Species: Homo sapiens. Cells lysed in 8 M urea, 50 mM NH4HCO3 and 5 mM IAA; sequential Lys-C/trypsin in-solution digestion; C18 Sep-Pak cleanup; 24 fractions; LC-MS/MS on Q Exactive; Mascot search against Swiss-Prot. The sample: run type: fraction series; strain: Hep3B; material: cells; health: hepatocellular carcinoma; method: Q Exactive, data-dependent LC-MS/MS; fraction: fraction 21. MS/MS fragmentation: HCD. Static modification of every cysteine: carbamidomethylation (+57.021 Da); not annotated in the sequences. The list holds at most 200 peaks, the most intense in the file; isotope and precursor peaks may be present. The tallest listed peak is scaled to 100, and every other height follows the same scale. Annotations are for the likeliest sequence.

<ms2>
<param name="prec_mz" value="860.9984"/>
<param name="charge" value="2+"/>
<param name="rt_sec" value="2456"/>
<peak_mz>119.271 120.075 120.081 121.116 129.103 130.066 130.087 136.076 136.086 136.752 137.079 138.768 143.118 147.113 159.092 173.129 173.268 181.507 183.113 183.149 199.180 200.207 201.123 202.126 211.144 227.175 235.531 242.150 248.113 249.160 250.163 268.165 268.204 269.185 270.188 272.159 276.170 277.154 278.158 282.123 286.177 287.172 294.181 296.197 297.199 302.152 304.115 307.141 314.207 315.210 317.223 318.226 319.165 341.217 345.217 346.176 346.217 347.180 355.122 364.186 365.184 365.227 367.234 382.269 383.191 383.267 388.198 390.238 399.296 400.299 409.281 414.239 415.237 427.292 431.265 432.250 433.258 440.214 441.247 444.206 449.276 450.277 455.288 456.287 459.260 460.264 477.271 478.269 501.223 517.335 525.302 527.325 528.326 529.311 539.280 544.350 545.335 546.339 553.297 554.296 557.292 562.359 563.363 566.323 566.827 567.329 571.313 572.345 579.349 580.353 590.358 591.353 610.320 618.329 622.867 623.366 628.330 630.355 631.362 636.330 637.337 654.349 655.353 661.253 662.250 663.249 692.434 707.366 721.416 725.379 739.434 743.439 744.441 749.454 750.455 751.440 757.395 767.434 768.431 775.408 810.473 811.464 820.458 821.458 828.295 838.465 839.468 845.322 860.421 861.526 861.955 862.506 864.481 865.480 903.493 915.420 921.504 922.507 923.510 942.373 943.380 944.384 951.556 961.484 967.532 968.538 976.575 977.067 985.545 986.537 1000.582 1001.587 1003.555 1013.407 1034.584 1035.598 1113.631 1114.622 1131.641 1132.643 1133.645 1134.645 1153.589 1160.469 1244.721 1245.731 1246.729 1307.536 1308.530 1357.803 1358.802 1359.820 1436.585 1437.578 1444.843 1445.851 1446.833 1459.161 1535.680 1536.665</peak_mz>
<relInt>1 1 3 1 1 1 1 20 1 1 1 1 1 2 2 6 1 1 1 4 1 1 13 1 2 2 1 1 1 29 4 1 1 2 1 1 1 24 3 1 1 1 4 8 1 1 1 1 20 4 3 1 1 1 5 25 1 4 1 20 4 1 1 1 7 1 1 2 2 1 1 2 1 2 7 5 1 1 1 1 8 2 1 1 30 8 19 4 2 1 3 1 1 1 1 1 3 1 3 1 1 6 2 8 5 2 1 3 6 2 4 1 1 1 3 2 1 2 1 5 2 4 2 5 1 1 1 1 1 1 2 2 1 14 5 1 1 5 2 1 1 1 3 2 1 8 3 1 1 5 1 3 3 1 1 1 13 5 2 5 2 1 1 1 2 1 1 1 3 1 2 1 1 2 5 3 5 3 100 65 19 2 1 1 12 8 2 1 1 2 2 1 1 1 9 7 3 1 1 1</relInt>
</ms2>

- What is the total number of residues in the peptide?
  It has 16 residues.

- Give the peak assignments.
  m/z 120.081: Imm-F
m/z 129.103: y1-H2O
m/z 130.087: y1-NH3
m/z 136.076: Imm-Y
m/z 137.079: Imm-Y 13C
m/z 147.113: y1
m/z 173.129: int(IS-CO)
m/z 183.113: int(IS-H2O)
m/z 183.149: int(LP-CO)
m/z 199.180: int(LL-CO)
m/z 201.123: int(IS)
m/z 202.126: int(IS) 13C
m/z 211.144: int(LP)
m/z 227.175: int(LL)
m/z 249.160: a2
m/z 250.163: a2 13C
m/z 268.165: int(PLG)
m/z 272.159: int(GLT)
m/z 276.170: y2-H2O
m/z 277.154: b2
m/z 278.158: b2 13C
m/z 286.177: int(TLA)
m/z 294.181: y2
m/z 296.197: int(ISL-H2O)
m/z 297.199: int(ISL-H2O) 13C
m/z 314.207: int(ISL)
m/z 315.210: int(ISL) 13C
m/z 346.176: b3-H2O
m/z 347.180: b3-H2O 13C
m/z 364.186: b3
m/z 383.191: int(PLGD)
m/z 427.292: int(ISLL)
m/z 440.214: int(PLGDG)
m/z 449.276: a4
m/z 450.277: a4 13C
m/z 459.260: b4-H2O
m/z 460.264: b4-H2O 13C
m/z 477.271: b4
m/z 553.297: int(PLGDGL)
m/z 554.296: int(PLGDGL) 13C
m/z 562.359: a5
m/z 563.363: a5 13C
m/z 566.323: y11++
m/z 566.827: y11++ 13C
m/z 567.329: y11++ 13C2
m/z 572.345: b5-H2O
m/z 579.349: y5
m/z 580.353: y5 13C
m/z 590.358: b5
m/z 622.867: y12++
m/z 623.366: y12++ 13C
m/z 692.434: y6
m/z 749.454: y7
m/z 750.455: y7 13C
m/z 864.481: y8
m/z 865.480: y8 13C
m/z 903.493: y9-H2O
m/z 921.504: y9
m/z 922.507: y9 13C
m/z 923.510: y9 13C2
m/z 1034.584: y10
m/z 1113.631: y11-H2O
m/z 1131.641: y11
m/z 1132.643: y11 13C
m/z 1133.645: y11 13C2
m/z 1134.645: y11 13C3
m/z 1244.721: y12
m/z 1245.731: y12 13C
m/z 1246.729: y12 13C2
m/z 1357.803: y13
m/z 1358.802: y13 13C
m/z 1444.843: y14
m/z 1445.851: y14 13C

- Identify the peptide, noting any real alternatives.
  YISLLPLGDGLTLAFK
Confidence: 99%